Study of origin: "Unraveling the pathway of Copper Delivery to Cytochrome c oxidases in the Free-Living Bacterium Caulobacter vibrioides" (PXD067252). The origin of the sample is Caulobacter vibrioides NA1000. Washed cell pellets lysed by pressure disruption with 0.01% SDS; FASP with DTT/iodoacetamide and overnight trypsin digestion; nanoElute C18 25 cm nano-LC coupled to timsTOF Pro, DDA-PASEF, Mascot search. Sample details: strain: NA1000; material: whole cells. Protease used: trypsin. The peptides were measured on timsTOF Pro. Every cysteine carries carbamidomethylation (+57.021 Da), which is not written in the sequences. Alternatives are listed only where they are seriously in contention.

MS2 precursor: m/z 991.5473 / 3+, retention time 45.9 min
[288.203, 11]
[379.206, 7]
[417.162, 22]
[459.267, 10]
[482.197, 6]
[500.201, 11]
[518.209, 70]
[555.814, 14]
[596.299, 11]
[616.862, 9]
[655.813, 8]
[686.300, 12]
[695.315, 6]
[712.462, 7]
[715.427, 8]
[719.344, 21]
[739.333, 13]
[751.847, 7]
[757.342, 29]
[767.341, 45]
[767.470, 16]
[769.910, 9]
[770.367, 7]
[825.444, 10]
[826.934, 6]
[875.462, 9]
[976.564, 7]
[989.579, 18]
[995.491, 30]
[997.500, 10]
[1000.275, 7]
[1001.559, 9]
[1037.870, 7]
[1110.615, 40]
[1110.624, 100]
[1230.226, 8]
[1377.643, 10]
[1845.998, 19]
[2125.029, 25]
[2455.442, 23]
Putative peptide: SDDVTPAAPLVLDAVALTLPSSAGPVNILR (0.60) or anything else (0.40)
Fragment matches:
y2: 288.203
b4: 417.162
b5-18: 500.201
b5: 518.209
y11(2+): 555.814
b7: 686.300
b8-18: 739.333
b8: 757.342
y11: 1110.624
y25: 2455.442